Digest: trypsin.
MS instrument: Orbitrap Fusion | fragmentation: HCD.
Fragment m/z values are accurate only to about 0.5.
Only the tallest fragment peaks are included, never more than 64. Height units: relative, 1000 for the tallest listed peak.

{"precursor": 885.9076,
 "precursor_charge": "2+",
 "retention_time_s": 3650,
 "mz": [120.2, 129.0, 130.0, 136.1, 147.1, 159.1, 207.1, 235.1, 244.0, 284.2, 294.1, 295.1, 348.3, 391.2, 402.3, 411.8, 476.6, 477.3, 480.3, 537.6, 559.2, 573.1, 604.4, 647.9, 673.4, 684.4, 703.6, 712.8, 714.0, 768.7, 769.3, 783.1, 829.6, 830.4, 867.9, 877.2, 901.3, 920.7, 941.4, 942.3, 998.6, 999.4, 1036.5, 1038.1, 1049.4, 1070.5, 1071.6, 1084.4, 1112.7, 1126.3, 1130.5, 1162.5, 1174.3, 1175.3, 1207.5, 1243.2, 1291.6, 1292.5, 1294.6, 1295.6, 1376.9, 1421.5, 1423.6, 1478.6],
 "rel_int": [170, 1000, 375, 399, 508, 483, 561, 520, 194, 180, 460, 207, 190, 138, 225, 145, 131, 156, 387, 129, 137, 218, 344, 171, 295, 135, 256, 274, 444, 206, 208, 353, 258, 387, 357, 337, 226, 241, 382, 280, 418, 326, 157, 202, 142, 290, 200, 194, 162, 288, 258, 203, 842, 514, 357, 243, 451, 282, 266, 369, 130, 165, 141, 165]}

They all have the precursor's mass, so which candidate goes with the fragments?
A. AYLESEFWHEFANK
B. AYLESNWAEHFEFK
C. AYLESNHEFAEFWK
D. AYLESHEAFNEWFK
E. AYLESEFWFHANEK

D
Matched b and y fragment ions: 12 for A, 12 for B, 14 for C, 19 for D and 11 for E.

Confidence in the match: 99%
Peak assignments: 120.2 = Imm-F | 129.0 = y1-H2O | 136.1 = Imm-Y | 147.1 = y1 | 159.1 = Imm-W | 207.1 = a2 | 235.1 = b2 | 294.1 = y2 | 348.3 = b3 | 477.3 = b4 | 480.3 = y3 | 604.4 = y9^2+ | 647.9 = y10^2+ | 673.4 = a6 | 712.8 = y11^2+ | 769.3 = y12^2+ | 830.4 = b7 | 877.2 = precursor-H2O^2+ | 901.3 = b8 | 941.4 = y7 | 942.3 = y7 iso1 | 1070.5 = y8 | 1071.6 = y8 iso1 | 1162.5 = b10 | 1207.5 = y9 | 1291.6 = b11 | 1292.5 = b11 iso1 | 1294.6 = y10 | 1423.6 = y11